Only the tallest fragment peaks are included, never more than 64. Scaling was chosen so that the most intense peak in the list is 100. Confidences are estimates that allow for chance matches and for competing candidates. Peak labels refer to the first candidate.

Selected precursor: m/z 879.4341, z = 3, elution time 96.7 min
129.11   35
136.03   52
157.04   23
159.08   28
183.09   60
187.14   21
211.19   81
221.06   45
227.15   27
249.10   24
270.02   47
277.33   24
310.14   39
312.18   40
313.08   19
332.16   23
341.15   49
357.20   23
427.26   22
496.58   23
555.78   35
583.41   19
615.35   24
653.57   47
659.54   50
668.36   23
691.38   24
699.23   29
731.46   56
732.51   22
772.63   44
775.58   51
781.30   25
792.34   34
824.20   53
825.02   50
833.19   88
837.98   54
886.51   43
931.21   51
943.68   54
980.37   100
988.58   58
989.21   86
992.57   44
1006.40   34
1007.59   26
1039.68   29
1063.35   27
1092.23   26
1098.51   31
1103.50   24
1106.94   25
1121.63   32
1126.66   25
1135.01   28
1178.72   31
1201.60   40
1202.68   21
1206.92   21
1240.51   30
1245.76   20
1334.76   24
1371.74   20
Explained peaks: 312.18 y2 or b3; 583.41 y5 or b6; 943.68 y17++
Proposed peptides:
#1 VPDSPSPAPSLEEGRRPGSHPSSHR: good, 90%
Mods: none; Calculated mass: 2635.2851 Da; Error: -1.8 ppm; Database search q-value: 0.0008; From protein: Dachshund homolog 1 (Dach1, Q9QYB2); Observed mass: 2635.280 Da

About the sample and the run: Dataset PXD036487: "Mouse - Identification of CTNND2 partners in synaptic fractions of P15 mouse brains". This sample is of Mus musculus origin. Sample conditions: strain: Swiss; material: brain synaptic membrane fraction; time: postnatal day 15. Proteins were cut into peptides with trypsin. Note that the data were acquired on Orbitrap Fusion with HCD fragmentation. Fragment masses are of low resolution, good to about 0.5 m/z.